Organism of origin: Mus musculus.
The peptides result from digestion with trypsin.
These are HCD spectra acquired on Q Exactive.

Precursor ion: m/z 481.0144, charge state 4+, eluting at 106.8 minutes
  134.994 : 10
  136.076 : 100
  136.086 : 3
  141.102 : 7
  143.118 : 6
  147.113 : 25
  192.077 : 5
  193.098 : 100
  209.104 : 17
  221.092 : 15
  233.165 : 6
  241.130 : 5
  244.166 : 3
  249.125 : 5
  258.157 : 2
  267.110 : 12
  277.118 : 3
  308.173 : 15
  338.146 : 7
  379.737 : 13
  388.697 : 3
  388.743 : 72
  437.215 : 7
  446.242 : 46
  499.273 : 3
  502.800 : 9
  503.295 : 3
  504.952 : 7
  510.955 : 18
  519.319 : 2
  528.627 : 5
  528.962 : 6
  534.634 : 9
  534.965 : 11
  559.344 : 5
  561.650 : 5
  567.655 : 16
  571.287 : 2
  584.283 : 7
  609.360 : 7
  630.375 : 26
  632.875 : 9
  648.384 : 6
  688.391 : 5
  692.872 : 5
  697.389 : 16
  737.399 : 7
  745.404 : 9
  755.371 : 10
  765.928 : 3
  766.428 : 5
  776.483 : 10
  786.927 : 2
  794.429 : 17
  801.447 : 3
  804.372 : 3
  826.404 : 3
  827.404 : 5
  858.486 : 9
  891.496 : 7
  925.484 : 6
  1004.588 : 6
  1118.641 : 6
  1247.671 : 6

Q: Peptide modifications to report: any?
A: None to report.

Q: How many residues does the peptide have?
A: It contains 16 residues.

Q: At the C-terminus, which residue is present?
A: Lysine (K)

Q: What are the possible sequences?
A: GYVAHEFILDTRPFKK
Confidence: 99%

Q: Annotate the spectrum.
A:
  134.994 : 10 ?
  136.076 : 100 Imm-Y
  136.086 : 3 ?
  141.102 : 7 ?
  143.118 : 6 ?
  147.113 : 25 y1
  192.077 : 5 ?
  193.098 : 100 a2
  209.104 : 17 internal-AH
  221.092 : 15 b2
  233.165 : 6 ?
  241.130 : 5 ?
  244.166 : 3 ?
  249.125 : 5 internal-EF-CO
  258.157 : 2 internal-TR
  267.110 : 12 internal-HE
  277.118 : 3 internal-EF
  308.173 : 15 internal-VAH
  338.146 : 7 internal-AHE
  379.737 : 13 y6-H2O++
  388.697 : 3 ?
  388.743 : 72 y6++
  437.215 : 7 internal-VAHE
  446.242 : 46 ?
  499.273 : 3 ?
  502.800 : 9 y8++
  503.295 : 3 ?
  504.952 : 7 ?
  510.955 : 18 y12+++
  519.319 : 2 ?
  528.627 : 5 ?
  528.962 : 6 ?
  534.634 : 9 y13+++
  534.965 : 11 y13+++ iso1
  559.344 : 5 y9++
  561.650 : 5 ?
  567.655 : 16 y14+++
  571.287 : 2 ?
  584.283 : 7 ?
  609.360 : 7 ?
  630.375 : 26 ?
  632.875 : 9 y10++
  648.384 : 6 ?
  688.391 : 5 y11-H2O++
  692.872 : 5 ?
  697.389 : 16 y11++
  737.399 : 7 ?
  745.404 : 9 ?
  755.371 : 10 ?
  765.928 : 3 y12++
  766.428 : 5 ?
  776.483 : 10 y6
  786.927 : 2 ?
  794.429 : 17 ?
  801.447 : 3 y13++
  804.372 : 3 b7
  826.404 : 3 ?
  827.404 : 5 ?
  858.486 : 9 ?
  891.496 : 7 y7
  925.484 : 6 ?
  1004.588 : 6 y8
  1118.641 : 6 ?
  1247.671 : 6 ?

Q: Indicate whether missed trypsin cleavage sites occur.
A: 1 missed, following K15.

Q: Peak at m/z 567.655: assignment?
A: The ion y14+++ accounts for m/z 567.655: the last 14 residues (VAHEFILDTRPFKK), charge 3+.

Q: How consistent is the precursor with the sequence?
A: The mass error is +1.4 ppm, as the calculated m/z is 481.0137.